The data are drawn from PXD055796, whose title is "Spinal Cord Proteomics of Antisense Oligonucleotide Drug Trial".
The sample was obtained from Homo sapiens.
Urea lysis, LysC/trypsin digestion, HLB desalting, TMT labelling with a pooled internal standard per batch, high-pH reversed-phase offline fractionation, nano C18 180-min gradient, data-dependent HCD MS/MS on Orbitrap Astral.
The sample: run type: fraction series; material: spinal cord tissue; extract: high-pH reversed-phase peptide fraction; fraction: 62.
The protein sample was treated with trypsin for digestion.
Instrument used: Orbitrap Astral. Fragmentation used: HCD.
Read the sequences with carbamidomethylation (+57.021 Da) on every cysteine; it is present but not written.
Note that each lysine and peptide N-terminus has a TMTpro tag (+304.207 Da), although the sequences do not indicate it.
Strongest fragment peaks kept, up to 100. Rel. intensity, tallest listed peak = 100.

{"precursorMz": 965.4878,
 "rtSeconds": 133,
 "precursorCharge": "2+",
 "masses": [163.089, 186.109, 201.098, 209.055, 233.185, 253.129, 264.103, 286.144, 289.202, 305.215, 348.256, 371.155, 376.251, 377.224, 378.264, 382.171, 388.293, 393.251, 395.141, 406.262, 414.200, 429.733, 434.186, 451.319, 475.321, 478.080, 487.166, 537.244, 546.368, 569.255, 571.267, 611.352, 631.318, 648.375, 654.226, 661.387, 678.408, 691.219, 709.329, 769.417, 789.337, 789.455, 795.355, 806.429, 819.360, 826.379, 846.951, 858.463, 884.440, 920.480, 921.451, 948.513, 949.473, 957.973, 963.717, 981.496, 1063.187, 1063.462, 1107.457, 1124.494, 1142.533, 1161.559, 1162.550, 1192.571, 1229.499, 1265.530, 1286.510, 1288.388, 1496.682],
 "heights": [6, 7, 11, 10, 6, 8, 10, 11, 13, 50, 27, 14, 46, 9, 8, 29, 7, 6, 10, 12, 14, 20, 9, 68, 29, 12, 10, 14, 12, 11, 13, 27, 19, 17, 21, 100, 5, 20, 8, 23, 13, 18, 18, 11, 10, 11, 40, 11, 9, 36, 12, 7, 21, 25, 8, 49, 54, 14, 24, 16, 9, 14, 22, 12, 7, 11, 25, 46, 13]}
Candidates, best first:
1. AVADQCPDSACK: 99%
Mods: only the fixed ones
Chemical formula: C67[13C]14H134N18[15N]4O27S2
Mass error: +1.5 ppm
Share of listed intensity explained: 41%
Bonds covered: 9 of 11
Protein match: Catenin alpha-2 (CTNNA2, P26232)
Location: 761-772
Order taken from the database: A3-D4, S9-A10
Peaks accounted for: 305.22 (intact tag) | 348.26 (a1+) | 371.16 (int(PDSA)) | 376.25 (b1+) | 414.20 (int(VADQ)) | 451.32 (y1+) | 475.32 (b2+) | 571.27 (y7++) | 611.35 (y2+) | 661.39 (b4+) | 769.42 (y4+) | 789.46 (b5+) | 884.44 (y5+) | 949.47 (b6+) | 981.50 (y6+) | 1124.49 (y7-NH3+) | 1161.56 (b8+)